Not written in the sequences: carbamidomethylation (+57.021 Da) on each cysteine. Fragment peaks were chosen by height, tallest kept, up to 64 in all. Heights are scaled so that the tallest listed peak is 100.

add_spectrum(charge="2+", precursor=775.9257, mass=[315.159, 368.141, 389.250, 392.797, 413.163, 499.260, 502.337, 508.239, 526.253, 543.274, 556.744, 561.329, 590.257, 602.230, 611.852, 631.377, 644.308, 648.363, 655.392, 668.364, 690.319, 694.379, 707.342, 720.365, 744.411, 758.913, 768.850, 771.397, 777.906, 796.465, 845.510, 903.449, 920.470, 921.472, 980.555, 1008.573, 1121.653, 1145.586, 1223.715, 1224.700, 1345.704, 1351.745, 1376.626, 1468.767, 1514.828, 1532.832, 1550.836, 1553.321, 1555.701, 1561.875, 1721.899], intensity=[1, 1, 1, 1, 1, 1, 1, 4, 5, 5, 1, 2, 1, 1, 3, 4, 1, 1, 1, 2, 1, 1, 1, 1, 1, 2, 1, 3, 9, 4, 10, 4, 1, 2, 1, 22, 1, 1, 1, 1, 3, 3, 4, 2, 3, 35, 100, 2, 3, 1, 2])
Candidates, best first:
1) QAETLYK(+86.04)EILTR, 0.90
Modified residues: hydroxyisobutyrylation on K7 | Cleavages seen: 8 of 11 | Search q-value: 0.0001 | From protein: Kinesin light chain 1 (Klc1, O88447) | Position in protein: 398-409
Peak annotations: y3 at 389.25 | y4 at 502.34 | y5 at 631.38 | y6 at 845.51 | y7 at 1008.57 | y8 at 1121.65 | y8^2 at 561.33 | y9^2 at 611.85 | y10 at 1351.75 | b5 at 543.27 | b7 at 920.47 | b4-NH3 at 413.16 | b5-NH3 at 526.25 | b7-NH3 at 903.45 | b9-NH3 at 1145.59 | p at 1550.84 | b7 M+1 at 921.47

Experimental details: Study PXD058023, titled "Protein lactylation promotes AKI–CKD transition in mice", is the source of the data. The sample originates from Mus musculus. Conditions of this sample: material: kidney. The enzyme used for digestion was trypsin. The mass spectrometer used for acquisition was timsTOF Pro. Peaks come from MaxQuant's processed lists, in which most multiply charged fragments are given as 1+.